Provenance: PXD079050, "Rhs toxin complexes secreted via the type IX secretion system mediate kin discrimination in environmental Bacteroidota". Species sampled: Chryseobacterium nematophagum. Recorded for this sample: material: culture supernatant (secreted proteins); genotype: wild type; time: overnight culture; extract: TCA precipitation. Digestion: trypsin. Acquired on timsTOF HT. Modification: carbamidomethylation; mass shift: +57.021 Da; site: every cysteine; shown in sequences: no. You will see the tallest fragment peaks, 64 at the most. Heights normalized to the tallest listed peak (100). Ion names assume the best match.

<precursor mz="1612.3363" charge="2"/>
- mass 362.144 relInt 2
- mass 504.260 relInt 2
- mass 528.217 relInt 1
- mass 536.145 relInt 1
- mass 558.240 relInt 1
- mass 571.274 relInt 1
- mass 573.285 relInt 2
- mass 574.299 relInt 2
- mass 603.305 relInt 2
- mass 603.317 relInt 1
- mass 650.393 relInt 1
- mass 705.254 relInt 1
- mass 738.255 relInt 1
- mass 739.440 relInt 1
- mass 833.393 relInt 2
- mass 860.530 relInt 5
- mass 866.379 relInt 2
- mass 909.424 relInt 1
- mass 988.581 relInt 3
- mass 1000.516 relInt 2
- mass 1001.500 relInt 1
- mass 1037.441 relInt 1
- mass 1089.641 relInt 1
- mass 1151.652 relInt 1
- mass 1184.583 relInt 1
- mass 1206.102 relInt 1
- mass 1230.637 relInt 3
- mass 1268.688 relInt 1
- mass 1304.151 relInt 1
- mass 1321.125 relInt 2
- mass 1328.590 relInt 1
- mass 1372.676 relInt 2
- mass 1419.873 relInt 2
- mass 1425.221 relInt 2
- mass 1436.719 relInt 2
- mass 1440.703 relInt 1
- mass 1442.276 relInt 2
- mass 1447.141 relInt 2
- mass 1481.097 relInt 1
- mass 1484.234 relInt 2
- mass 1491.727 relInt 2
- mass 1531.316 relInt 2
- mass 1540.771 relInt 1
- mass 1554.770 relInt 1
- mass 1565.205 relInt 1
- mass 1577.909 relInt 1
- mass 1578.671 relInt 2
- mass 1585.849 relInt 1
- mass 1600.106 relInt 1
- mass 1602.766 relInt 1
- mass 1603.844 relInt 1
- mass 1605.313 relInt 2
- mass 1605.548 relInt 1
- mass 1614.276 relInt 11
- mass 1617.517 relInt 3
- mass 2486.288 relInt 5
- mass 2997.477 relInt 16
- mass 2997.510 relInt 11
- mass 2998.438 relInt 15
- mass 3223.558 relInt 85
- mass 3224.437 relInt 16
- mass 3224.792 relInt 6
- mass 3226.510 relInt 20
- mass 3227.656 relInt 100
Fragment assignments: {"2997.477": "y28", "860.530": "y7", "988.581": "y8", "1425.221": "b27^2+", "1603.844": "p-17^2+", "650.393": "y5", "1089.641": "y9"}
Candidate sequences:
1. LIPNNYTGAYTLNGGGACPSLTQPIKFEVK (confidence 60%)